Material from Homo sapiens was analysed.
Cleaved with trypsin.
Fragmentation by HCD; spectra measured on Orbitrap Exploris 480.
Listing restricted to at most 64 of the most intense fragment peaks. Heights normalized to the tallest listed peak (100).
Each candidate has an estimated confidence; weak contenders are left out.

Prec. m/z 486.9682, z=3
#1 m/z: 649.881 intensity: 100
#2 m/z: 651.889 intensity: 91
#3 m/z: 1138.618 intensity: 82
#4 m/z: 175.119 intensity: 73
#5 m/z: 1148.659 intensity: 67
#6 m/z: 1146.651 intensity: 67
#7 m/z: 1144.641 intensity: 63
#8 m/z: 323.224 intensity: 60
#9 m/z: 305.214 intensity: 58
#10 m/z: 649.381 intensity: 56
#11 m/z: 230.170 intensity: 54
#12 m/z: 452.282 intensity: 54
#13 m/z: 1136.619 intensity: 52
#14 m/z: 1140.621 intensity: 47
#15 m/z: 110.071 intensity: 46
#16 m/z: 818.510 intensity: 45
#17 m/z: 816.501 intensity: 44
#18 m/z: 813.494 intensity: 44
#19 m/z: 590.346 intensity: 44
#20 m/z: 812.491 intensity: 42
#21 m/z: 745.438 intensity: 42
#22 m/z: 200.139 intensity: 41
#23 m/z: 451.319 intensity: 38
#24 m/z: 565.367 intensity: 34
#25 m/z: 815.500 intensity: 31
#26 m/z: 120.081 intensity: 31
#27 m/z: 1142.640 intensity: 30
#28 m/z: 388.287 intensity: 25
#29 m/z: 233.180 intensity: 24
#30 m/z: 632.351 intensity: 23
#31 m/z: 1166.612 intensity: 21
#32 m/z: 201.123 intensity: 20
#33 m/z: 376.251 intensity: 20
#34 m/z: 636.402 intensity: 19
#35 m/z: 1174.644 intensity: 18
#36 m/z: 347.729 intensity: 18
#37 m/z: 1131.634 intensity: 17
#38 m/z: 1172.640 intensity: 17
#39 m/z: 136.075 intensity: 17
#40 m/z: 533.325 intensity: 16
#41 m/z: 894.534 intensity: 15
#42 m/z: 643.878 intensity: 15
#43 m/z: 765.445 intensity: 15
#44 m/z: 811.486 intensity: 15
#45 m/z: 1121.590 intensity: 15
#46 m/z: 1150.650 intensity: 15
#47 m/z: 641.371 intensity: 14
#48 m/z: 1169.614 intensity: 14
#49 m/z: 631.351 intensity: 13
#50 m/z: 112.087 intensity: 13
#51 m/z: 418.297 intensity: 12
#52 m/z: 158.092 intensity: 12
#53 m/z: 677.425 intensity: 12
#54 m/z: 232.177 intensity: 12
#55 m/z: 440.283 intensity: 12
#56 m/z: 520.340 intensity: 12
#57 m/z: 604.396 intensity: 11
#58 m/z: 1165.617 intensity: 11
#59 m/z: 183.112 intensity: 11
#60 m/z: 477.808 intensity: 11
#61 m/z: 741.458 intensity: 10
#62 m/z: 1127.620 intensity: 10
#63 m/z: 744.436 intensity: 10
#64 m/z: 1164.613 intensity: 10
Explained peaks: 175.119: y1, 347.729: y3²⁺, 894.534: y5, 452.282: b1, 565.367: b2, 636.402: b3, 765.445: b4, 158.092: y1-NH3, 677.425: y3-NH3, 112.087: imm(R-NH3), 120.081: imm(F), 305.214: intact tag
Rank 1: [+304.2071]-FIAESK[+304.2071]R
How sure: highly likely, 90%
Precursor error: -1.6 ppm; Share of listed intensity explained: 18%; Bond coverage: 5 of 6; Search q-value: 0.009; Source protein: Apolipoprotein B-100 (APOB, P04114); Measured neutral mass: 1457.883 Da; Stretches of unproven order: S5-K6